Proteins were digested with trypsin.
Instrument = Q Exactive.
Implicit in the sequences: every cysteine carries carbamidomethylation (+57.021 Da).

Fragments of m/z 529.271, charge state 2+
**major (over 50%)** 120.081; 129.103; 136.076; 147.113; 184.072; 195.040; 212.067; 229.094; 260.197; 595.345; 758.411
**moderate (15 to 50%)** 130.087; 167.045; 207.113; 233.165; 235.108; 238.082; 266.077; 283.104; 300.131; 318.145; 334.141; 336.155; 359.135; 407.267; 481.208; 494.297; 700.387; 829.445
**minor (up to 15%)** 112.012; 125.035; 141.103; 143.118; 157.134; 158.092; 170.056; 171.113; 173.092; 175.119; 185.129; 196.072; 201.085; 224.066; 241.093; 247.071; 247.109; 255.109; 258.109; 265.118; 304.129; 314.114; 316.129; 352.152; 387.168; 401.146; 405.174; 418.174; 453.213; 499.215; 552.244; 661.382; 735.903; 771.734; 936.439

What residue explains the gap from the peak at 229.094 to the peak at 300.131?
The observed gap, 71.037, agrees with the residue mass of alanine (A), 71.037.

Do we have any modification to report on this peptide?
Nope.

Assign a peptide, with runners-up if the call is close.
NNAYTSFIK
Assignment confidence: 0.99

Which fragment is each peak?
120.081 is F immonium, 129.103 is y1-H2O, 130.087 is y1-NH3, 136.076 is Y immonium, 147.113 is y1, 207.113 is int AY-CO, 212.067 is b2-NH3, 229.094 is b2, 235.108 is int AY, 247.109 is int YT-H2O, 260.197 is y2, 265.118 is int YT, 283.104 is b3-NH3, 300.131 is b3, 318.145 is int AYT-H2O, 334.141 is int YTS-H2O, 336.155 is int AYT, 352.152 is int YTS, 407.267 is y3, 494.297 is y4, 595.345 is y5, 758.411 is y6, 829.445 is y7

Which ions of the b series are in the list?
b2 and b3.

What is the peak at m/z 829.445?
mz=829.445; ion=y7; description=the last 7 residues (AYTSFIK), charge 1+

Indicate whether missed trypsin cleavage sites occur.
None present.